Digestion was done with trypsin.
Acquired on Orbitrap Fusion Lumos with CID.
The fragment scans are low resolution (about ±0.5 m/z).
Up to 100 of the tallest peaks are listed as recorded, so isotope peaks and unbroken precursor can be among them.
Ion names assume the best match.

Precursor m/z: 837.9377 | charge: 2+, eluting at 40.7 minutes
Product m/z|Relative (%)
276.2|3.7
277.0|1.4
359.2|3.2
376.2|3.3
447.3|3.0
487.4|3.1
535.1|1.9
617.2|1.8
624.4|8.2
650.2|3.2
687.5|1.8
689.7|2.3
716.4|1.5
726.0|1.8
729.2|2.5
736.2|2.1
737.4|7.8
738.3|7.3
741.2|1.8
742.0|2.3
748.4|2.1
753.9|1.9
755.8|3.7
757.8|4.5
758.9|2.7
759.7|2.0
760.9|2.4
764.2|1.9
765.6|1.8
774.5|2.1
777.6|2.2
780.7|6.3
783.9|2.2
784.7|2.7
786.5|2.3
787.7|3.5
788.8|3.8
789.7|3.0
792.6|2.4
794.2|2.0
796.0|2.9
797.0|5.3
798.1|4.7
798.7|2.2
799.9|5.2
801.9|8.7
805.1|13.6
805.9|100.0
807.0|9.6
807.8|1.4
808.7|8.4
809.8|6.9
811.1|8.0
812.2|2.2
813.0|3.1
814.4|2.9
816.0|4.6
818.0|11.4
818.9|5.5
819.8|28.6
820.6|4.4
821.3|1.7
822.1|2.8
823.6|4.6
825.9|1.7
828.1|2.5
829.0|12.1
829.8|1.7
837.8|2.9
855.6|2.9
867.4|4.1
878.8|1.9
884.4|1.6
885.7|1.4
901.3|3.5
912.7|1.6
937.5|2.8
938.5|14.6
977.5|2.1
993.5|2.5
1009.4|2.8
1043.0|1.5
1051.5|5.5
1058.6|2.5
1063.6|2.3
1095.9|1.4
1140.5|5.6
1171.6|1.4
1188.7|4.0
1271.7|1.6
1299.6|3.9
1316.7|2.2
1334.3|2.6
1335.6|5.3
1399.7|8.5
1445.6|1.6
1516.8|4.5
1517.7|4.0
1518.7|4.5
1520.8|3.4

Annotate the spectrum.
376.2 y1; 447.3 y2; 867.4 y5; 938.5 y6; 1051.5 y7; 1188.7 y8; 1316.7 y9; 359.2 b1; 624.4 b3; 737.4 b4; 808.7 b5; 937.5 b6; 829.0 prec-18(2+)

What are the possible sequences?
(+229.16)-EQHIAEC(+57.02)MAK(+229.16) (prob. 99%)

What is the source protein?
Large ribosomal subunit protein mL64 (GADD45GIP1, Q8TAE8), residues 118 to 127.